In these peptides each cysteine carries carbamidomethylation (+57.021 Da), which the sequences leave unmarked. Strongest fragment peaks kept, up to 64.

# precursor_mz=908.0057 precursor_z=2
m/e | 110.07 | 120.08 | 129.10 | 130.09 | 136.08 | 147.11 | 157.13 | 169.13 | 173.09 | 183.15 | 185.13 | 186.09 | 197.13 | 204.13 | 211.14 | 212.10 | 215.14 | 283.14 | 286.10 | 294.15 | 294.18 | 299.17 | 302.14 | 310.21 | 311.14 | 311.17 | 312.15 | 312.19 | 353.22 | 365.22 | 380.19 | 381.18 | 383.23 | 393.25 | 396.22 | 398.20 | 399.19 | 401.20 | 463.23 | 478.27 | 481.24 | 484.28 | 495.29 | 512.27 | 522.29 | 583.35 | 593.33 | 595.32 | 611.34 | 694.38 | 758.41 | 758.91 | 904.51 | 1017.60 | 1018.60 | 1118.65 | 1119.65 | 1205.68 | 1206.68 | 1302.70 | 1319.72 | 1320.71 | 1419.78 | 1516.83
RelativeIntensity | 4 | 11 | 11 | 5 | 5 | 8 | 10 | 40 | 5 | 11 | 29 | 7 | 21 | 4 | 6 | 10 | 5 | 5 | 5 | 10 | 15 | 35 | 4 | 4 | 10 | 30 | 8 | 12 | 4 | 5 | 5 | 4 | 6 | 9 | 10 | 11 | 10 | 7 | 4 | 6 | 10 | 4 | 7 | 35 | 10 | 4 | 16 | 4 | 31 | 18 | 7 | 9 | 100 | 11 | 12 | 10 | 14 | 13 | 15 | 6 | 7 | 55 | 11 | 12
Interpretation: IANPVN(deam)STIPITAEVFK (likely, 75%); IANPVNSTIPITAEVFK at M+1 (unlikely, 15%)
The 1 Da shift has two readings: isotope or deamidation.
Measured neutral mass: 1813.997 Da
Matched peaks, taking the likeliest candidate:
904.51 → y8
1320.71 → y12
169.13 → int(PV-CO)
512.27 → int(PITAE)
299.17 → b3
611.34 → int(PITAEV)
311.17 → int(NPV)
185.13 → b2
197.13 → int(PV)
694.38 → y6
593.33 → y5
294.18 → y2
1206.68 → y11 iso1
1205.68 → y11
1516.83 → y14
1018.60 → y9 iso1
312.19 → int(TIP)
129.10 → y1-H2O
1419.78 → y13
120.08 → imm F
183.15 → int(IP-CO)
1017.60 → y9
157.13 → a2
212.10 → int(NP)
1118.65 → y10
399.19 → int(PVN(deam)S)
396.22 → b4
522.29 → y4
393.25 → y3
758.91 → y14²⁺
312.15 → int(PVN(deam))
147.11 → y1
186.09 → int(AN)
495.29 → b5
401.20 → int(TAEV)
1302.70 → y12-H2O
211.14 → int(IP)
383.23 → int(PITA)
478.27 → b5-NH3
130.09 → y1-NH3
173.09 → int(TA)
283.14 → int(ANP)
215.14 → int(TI)
302.14 → int(VN(deam)S)

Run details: In terms of species, the sample is from Homo sapiens. The peptide ions were fragmented by HCD.